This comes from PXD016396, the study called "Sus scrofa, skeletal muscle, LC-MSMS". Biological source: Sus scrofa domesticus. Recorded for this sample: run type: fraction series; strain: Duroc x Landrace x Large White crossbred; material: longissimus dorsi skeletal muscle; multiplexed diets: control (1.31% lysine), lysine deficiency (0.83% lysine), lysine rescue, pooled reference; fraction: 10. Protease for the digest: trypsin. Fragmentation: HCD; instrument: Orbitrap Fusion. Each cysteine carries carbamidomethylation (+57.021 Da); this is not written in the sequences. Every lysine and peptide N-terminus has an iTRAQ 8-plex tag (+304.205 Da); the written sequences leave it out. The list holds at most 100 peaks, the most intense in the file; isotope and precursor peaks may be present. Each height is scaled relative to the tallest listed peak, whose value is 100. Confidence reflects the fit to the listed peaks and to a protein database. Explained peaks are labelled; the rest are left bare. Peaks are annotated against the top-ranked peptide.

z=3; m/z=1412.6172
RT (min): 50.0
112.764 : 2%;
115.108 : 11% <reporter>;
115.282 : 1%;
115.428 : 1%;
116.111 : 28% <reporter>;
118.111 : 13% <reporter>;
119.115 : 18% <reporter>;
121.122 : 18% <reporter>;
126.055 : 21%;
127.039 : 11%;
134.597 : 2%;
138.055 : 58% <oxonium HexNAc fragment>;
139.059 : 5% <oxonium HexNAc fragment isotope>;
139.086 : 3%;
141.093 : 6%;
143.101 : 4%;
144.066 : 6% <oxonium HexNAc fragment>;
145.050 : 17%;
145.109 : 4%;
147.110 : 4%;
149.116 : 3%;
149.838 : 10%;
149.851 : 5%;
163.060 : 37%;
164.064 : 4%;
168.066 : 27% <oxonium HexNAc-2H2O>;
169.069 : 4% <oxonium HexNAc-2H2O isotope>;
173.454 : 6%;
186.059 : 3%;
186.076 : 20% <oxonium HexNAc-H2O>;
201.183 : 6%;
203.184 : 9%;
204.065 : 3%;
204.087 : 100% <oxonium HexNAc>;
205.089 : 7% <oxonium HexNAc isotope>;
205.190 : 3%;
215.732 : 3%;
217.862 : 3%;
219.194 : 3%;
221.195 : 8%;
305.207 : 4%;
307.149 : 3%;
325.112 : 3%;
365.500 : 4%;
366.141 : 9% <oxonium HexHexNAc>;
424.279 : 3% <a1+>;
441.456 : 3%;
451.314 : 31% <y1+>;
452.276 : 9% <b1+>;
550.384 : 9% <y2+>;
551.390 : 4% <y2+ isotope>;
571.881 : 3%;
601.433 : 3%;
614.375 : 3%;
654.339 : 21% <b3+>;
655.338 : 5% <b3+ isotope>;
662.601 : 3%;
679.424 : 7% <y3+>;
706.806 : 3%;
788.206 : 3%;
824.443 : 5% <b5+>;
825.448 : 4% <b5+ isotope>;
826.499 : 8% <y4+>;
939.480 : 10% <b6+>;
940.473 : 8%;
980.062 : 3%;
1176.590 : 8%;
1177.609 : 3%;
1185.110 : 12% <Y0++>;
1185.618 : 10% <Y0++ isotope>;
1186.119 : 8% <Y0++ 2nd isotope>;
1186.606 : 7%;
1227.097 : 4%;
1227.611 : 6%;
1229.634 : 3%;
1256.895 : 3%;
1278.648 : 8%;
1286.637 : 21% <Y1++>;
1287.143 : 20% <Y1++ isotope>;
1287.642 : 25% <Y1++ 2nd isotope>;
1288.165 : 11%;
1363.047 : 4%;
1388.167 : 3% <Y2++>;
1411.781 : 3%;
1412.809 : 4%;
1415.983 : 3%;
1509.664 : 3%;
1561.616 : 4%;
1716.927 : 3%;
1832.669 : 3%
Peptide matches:
1) FSDGLDSN[+1864.6342]SSTQFEVK selected as M+2 0.90
Mods: an N-glycan of composition HexNAc2Hex9 on N8; Elemental formula: C159[13C]14H277N27[15N]2O91; Theoretical neutral mass: 4232.8350 Da; Explained intensity: 63%; Bonds covered: 8 of 15; Order not shown by the fragments: S2-D3, G4-L5, S7-Q12